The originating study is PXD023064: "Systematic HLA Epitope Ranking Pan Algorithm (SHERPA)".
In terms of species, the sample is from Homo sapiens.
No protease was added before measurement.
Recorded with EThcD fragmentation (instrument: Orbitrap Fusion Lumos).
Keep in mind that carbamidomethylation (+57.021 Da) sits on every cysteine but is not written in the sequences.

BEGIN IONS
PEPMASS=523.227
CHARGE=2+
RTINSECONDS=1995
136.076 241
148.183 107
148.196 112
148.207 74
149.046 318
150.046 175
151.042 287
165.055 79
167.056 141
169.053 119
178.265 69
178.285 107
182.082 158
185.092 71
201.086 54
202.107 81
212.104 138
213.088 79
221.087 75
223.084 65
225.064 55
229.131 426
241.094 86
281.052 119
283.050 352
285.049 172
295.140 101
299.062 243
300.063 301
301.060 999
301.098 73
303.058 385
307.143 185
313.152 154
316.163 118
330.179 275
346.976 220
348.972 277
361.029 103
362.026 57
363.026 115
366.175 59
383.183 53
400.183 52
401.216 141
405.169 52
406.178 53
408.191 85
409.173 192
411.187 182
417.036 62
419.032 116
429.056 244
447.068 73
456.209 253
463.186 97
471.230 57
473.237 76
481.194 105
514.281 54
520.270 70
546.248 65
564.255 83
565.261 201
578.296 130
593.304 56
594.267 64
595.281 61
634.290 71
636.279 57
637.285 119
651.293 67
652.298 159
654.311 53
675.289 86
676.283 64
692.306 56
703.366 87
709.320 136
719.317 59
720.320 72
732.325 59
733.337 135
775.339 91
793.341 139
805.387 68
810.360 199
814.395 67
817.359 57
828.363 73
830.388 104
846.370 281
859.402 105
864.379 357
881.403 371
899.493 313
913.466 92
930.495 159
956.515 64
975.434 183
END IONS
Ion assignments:
y1	182.082
y5	565.261
y6	652.298
z6	636.279
b4	481.194
b7	793.341
b8	864.379
c3	411.187
c5	595.281
c6	709.320
c7	810.360
c8	881.403
y6-18	634.290
z6+1	637.285
b2-18	213.088
b4-18	463.186
b7-18	775.339
b8-18	846.370
c5-1	594.267
PNT-18 internal	295.140
PNT internal	313.152
SPNT internal	400.183
immonium Y	136.076
Peptide: ETYSPNTAY
P(correct): 99%
Chemical formula: C46H64N10O18; Calculated mass: 1044.4400 Da; Share of listed intensity explained: 25%; Organism: Homo sapiens; Neutral mass: 1044.439 Da; Stretches of unproven order: E1-Y3